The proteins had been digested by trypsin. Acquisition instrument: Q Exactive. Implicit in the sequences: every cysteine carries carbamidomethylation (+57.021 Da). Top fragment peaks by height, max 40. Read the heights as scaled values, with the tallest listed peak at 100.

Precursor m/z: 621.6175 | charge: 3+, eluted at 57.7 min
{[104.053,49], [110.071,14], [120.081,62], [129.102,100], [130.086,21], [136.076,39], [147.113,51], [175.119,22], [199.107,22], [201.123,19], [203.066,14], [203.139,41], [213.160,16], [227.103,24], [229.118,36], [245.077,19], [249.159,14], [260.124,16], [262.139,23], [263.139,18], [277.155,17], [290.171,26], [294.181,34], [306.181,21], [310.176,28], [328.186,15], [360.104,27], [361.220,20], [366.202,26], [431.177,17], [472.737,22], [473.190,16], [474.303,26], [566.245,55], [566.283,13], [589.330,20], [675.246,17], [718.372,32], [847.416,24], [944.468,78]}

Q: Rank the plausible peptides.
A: SDLDEDIMPEEDIVSR [confident, 99%]

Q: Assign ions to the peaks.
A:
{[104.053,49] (Imm-M), [110.071,14] (?), [120.081,62] (?), [129.102,100] (?), [130.086,21] (?), [136.076,39] (?), [147.113,51] (?), [175.119,22] (y1), [199.107,22] (?), [201.123,19] (?), [203.066,14] (b2), [203.139,41] (?), [213.160,16] (?), [227.103,24] (?), [229.118,36] (?), [245.077,19] (?), [249.159,14] (?), [260.124,16] (?), [262.139,23] (?), [263.139,18] (?), [277.155,17] (?), [290.171,26] (?), [294.181,34] (?), [306.181,21] (?), [310.176,28] (?), [328.186,15] (internal DIV), [360.104,27] (internal DED), [361.220,20] (y3), [366.202,26] (?), [431.177,17] (b4), [472.737,22] (y8++), [473.190,16] (internal DLDE), [474.303,26] (y4), [566.245,55] (?), [566.283,13] (?), [589.330,20] (y5), [675.246,17] (b6), [718.372,32] (y6), [847.416,24] (y7), [944.468,78] (y8)}

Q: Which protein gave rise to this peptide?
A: Complement C3 (C3, A0A9L0RG95), residues 822 to 837.